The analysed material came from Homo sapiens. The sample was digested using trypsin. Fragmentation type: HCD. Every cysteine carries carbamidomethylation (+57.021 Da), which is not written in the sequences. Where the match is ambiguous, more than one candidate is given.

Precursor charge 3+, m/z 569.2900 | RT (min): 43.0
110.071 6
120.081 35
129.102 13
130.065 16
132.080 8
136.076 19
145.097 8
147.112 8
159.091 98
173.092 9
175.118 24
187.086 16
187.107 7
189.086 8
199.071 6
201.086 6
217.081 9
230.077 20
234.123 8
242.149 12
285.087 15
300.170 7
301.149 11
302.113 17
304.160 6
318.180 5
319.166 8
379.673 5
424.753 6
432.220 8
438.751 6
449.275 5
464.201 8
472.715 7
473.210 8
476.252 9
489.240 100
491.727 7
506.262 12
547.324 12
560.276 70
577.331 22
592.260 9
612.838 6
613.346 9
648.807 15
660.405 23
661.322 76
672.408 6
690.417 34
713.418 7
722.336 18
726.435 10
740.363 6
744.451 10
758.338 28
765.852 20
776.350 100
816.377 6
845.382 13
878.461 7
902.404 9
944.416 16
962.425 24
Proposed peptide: (+42.01)-FVTLQIWDTAGQER
Match probability: 99%
Next best: none
Elemental formula: C77H116N20O24
Intensity explained: 60%
Backbone bonds with an ion: 9 of 13
From protein: Ras-related protein Rab-9B (RAB9B, Q9NP90)
Observed mass: 1704.848 Da
Annotation: 120.081: imm. F; 145.097: int(TA-CO); 159.091: imm. W; 173.092: int(TA); 175.118: y1; 189.086: int(DT-CO); 199.071: int(DT-H2O); 217.081: int(DT); 242.149: int(LQ); 300.170: int(IW); 302.113: int(WD); 304.160: y2; 379.673: y7-H2O^2; 432.220: y3; 472.715: y8-H2O^2; 489.240: y4; 506.262: y13^3; 560.276: y5; 661.322: y6; 758.338: y7-H2O; 776.350: y7; 944.416: y8-H2O; 962.425: y8